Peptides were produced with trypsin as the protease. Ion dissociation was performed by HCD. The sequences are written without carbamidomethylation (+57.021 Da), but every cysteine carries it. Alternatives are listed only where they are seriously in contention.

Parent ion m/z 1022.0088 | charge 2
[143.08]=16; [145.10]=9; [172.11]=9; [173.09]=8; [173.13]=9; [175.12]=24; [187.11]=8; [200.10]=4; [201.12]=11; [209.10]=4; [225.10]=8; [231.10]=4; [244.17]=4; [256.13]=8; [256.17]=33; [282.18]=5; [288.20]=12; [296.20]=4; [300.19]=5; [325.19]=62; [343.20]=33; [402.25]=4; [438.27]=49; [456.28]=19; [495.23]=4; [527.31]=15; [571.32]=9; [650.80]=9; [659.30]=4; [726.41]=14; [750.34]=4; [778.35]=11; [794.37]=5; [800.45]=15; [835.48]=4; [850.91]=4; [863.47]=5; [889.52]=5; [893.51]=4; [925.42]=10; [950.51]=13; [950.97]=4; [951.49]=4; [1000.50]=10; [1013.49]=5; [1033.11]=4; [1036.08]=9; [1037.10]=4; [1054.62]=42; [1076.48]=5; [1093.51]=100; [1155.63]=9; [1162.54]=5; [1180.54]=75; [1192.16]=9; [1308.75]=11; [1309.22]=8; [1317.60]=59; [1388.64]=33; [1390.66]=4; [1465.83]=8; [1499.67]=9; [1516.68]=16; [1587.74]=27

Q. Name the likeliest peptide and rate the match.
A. (+43.01)-VLSIAQAHSPAFSCEQVR
Confidence in the match: high, 99%

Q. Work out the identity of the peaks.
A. 143.08 = b1+, 172.11 = internal AQ-CO, 173.13 = internal LS-CO, 175.12 = y1+, 200.10 = internal AQ, 201.12 = internal LS, 209.10 = internal AH, 225.10 = internal HS, 256.13 = internal SPA, 256.17 = b2+, 325.19 = b3-H2O+, 343.20 = b3+, 402.25 = y3+, 438.27 = b4-H2O+, 456.28 = b4+, 527.31 = b5+, 659.30 = y11++, 726.41 = b7+, 750.34 = y13-NH3++, 778.35 = y6+, 794.37 = y14++, 835.48 = a8+, 850.91 = y15++, 863.47 = b8+, 925.42 = y7+, 950.51 = b9+, 950.97 = y17++, 1013.49 = precursor-NH3++, 1076.48 = y9-NH3+, 1093.51 = y9+, 1162.54 = y10-H2O+, 1180.54 = y10+, 1317.60 = y11+, 1388.64 = y12+, 1499.67 = y13-NH3+, 1516.68 = y13+, 1587.74 = y14+

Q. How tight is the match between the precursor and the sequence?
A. +1.3 ppm, based on a calculated m/z of 1022.0075.

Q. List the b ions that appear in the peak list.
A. b1, b2, b3, b4, b5, b7, b8 and b9.